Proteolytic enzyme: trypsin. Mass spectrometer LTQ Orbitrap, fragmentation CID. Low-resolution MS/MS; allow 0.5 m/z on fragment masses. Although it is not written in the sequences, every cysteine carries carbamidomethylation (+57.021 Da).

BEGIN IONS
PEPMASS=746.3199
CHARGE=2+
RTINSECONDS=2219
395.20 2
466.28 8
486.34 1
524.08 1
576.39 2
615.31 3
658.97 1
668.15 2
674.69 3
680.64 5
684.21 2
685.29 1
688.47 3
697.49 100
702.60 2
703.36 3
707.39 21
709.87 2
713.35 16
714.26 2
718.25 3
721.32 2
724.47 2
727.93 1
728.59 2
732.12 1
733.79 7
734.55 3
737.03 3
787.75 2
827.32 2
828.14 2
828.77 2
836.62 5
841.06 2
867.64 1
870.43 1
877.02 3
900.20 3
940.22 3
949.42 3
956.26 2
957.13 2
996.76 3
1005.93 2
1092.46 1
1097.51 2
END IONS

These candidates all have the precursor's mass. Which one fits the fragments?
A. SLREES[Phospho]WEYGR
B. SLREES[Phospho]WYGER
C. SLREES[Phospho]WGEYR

Answer: A
Series b and y, matched ions: 10 for A, 8 for B and 8 for C.

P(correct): 98%
Ion assignments:
395.20 → y3
615.31 → b5
684.21 → b6-H3PO4
697.49 → parent-H3PO4 2+
870.43 → b7-H3PO4
940.22 → a7